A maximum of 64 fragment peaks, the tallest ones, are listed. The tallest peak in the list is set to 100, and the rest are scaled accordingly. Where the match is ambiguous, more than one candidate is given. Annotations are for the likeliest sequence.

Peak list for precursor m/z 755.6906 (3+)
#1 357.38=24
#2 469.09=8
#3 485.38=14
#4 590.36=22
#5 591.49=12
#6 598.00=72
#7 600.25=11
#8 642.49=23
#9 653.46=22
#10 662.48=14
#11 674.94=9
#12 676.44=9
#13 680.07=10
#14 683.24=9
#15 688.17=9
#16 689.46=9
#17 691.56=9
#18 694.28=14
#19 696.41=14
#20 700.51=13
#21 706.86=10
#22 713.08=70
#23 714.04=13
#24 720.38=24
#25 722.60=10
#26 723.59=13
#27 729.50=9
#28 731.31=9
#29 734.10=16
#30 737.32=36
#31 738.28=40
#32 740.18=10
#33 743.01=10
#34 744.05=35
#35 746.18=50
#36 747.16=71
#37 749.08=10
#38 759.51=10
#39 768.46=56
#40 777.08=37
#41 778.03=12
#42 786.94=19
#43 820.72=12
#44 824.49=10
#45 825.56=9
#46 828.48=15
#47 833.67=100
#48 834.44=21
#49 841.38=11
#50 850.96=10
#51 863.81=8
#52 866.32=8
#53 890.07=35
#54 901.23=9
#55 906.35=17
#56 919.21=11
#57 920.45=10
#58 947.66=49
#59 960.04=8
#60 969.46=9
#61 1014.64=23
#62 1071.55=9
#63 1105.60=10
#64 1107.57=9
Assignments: y8 (969.46) | y8²⁺ (485.38) | y10²⁺ +PQ (598.00) | y11²⁺ +E (662.48) | y12²⁺ +T (713.08) | y13²⁺ +Q (777.08) | y14²⁺ +L (833.67) | y15²⁺ +L (890.07) | y16²⁺ +D (947.66) | b6 (600.25) | b8 +LQ (841.38) | b10 +TE (1071.55) | b5-H2O (469.09)
Candidate sequences:
1) ADGQDLLQTEPQPHELC(+57.02)GTR 90%
Modified residues: carbamidomethylation on C17 | Chemical formula: C93H149N29O35S | Theoretical neutral mass: 2264.0492 Da | Error: +0.4 ppm | Share of listed intensity explained: 34% | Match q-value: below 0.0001 | Precursor neutral mass: 2264.050 Da | Residues the ladder does not order: A1-Q4, P11-Q12, P13-R20

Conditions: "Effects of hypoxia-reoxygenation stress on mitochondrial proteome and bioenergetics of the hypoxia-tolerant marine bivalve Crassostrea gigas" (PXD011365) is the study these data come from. Sample source (organism): Magallana gigas. The sample: material: gill mitochondria; extract: phosphoprotein-enriched mitochondrial proteins. The peptides come from proteins digested with trypsin. MS2 resolution: low (0.5 m/z tolerance).